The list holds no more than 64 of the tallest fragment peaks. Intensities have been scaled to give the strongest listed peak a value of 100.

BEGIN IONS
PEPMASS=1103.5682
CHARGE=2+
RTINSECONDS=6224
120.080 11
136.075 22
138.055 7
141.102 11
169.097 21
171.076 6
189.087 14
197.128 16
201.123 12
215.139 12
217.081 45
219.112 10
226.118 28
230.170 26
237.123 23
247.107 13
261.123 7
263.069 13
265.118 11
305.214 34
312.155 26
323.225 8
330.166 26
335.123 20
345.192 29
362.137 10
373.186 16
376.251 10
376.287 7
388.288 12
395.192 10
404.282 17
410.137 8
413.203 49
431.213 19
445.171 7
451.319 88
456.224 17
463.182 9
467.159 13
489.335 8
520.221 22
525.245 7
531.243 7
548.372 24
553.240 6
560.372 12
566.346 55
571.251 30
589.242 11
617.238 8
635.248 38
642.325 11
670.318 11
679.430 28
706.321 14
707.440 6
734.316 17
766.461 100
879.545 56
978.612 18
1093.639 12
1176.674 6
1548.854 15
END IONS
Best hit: TDITYPAGFM[+15.9949]DVISIDK[+304.2071]
Conf.: 0.85
Other candidates: TDITYP[+15.9949]AGFMDVISIDK[+304.2071] - 0.10
Modifications: oxidation on M10 and a TMTpro tag on K17
Molecular formula: C93[13C]7H157N19[15N]2O32S
Theoretical neutral mass: 2205.1200 Da
Precursor mass error: +0.8 ppm
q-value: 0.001
Residues the ladder does not order: T1-D2, Y5-M10
Explained peaks (best match): Imm-F 120.080, Imm-Y 136.075, internal PA-CO 141.102, internal PA 169.097, a2 189.087, internal IT-H2O 197.128, internal IS 201.123, internal IT 215.139, b2 217.081, internal PAG 226.118, internal TY-CO 237.123, internal TY-H2O 247.107, internal YP 261.123, internal M[+15.9949]D 263.069, internal TY 265.118, tag ion 305.214, b3-H2O 312.155, b3 330.166, internal M[+15.9949]DV 362.137, internal PAGF 373.186, internal FM[+15.9949]D 410.137, b4-H2O 413.203, b4 431.213, y1 451.319, internal GFM[+15.9949]D 467.159, internal PAGFM[+15.9949] 520.221, y2 566.346, internal PAGFM[+15.9949]D 635.248, y3 679.430, y4 766.461, y5 879.545, y6 978.612, y7 1093.639, y8-CH4SO 1176.674, y12-CH4SO 1548.854

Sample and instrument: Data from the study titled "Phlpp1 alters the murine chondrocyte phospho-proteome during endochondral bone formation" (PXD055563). Taxonomy: Mus musculus. Sample details: material: chondrocytes; extract: total protein (unenriched); fraction: 09. Peptides were generated by digestion with trypsin. Instrument: Orbitrap Fusion Lumos.